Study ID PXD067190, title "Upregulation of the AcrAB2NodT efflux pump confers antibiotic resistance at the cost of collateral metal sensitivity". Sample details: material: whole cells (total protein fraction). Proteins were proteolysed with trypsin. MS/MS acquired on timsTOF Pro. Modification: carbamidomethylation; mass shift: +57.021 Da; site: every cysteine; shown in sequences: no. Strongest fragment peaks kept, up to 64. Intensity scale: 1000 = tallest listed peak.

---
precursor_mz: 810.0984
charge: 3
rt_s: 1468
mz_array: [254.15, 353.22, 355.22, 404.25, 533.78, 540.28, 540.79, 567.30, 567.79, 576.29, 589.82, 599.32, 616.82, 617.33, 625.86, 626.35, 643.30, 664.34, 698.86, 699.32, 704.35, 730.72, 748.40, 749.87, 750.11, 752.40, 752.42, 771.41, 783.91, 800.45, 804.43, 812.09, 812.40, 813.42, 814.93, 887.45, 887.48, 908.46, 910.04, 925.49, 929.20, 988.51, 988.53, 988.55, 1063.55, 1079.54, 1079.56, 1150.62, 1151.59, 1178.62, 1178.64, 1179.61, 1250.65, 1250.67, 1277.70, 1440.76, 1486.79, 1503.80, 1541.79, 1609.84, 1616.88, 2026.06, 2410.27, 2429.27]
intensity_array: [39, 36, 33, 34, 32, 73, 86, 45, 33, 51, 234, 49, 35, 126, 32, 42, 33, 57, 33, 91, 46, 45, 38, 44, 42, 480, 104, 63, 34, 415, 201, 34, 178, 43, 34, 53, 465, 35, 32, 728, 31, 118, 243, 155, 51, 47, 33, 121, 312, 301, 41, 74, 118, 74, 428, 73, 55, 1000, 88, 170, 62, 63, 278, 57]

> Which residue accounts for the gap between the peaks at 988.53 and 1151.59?
The observed gap, 163.06, agrees with the residue mass of tyrosine (Y), 163.06.

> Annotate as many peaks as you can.
1503.80 y_15
925.49 b_9
752.40 y_15 2+
887.48 y_9
1277.70 b_13
800.45 y_8
1151.59 y_11
1178.62 b_12
988.53 y_10
589.82 b_12 2+
804.43 parent-NH3 3+
812.40 b_8
617.33 y_12-NH3 2+
1150.62 y_22 2+
699.32 b_7
1541.79 b_15
540.79 b_11 2+ isotope
1250.67 y_12
1440.76 b_14
540.28 b_11 2+
771.41 b_15 2+
1616.88 y_16
1486.79 y_15-NH3
1063.55 b_21 2+
576.29 y_11 2+
567.30 y_11-H2O 2+
254.15 int(PGV)
353.22 int(PGVV)
616.82 y_12-H2O 2+
908.46 b_9-NH3
404.25 y_4
814.93 b_16 2+
567.79 y_11-NH3 2+
1079.56 b_11

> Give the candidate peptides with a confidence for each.
- AGHVNYGIIPGVVYTSPEVATVGK (very high)